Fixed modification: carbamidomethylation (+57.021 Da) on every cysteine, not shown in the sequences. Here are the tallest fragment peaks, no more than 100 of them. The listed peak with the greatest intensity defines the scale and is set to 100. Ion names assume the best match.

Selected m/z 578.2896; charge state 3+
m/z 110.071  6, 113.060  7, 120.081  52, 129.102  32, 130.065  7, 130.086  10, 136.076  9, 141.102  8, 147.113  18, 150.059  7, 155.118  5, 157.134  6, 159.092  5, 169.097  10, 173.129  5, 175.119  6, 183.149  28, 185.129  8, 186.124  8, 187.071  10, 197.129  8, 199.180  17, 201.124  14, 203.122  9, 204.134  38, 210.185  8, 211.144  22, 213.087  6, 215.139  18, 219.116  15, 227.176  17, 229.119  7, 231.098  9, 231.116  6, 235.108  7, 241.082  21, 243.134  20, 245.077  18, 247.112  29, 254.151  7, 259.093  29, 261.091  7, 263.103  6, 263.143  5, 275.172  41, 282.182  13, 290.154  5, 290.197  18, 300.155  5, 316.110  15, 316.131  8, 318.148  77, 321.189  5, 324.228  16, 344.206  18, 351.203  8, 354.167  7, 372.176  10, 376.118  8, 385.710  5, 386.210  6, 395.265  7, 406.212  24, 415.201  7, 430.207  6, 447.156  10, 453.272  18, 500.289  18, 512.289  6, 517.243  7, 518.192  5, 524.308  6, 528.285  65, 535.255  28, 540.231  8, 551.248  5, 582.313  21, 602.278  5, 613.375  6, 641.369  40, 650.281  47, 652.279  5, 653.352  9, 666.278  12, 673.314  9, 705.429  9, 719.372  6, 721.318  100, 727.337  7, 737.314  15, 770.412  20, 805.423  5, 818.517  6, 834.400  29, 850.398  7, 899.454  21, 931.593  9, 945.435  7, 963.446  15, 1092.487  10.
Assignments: 721.318: y7, 318.148: b3, 528.285: b5, 650.281: y6, 275.172: y3, 641.369: b6, 204.134: y2, 129.102: y1-H2O, 259.093: EE internal, 247.112: b2, 834.400: y8, 183.149: PI-CO internal, 535.255: y5, 406.212: y4, 211.144: PI internal, 241.082: EE-H2O internal, 582.313: PIIEE internal, 899.454: b8, 770.412: b7, 243.134: IE internal, 245.077: DE internal, 215.139: IE-CO internal, 453.272: PIIE internal, 147.113: y1, 500.289: a5, 199.180: II-CO internal, 227.176: II internal, 324.228: PII internal, 963.446: y9, 219.116: a2, 282.182: API internal, 372.176: IEE internal, 169.097: AP internal, 447.156: ADEM internal, 130.086: y1-NH3, 187.071: AD internal, 1092.487: y10, 231.098: EE-CO internal, 376.118: DEM internal, 186.124: y2-H2O, 185.129: LA internal, 351.203: b4-CH4SO, 141.102: AP-CO internal, 254.151: b3-CH4SO, 945.435: y9-H2O, 415.201: b4, 354.167: IEE-H2O internal, 395.265: APII internal, 261.091: EM internal, 517.243: y5-H2O, 157.134: LA-CO internal, 613.375: a6, 300.155: LAD internal, 290.154: a3
Best hit: M[+15.9949]VAPIIEELADEMAGK
Confidence: very high, 99%
Mass error: +2.7 ppm | Intensity explained: 73% | Backbone bonds with an ion: 14 of 15 | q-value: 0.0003 | Precursor neutral mass: 1731.847 Da

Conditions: Proteolytic enzyme: trypsin. Tandem mass spectra were obtained on Orbitrap Exploris 480 by means of HCD fragmentation.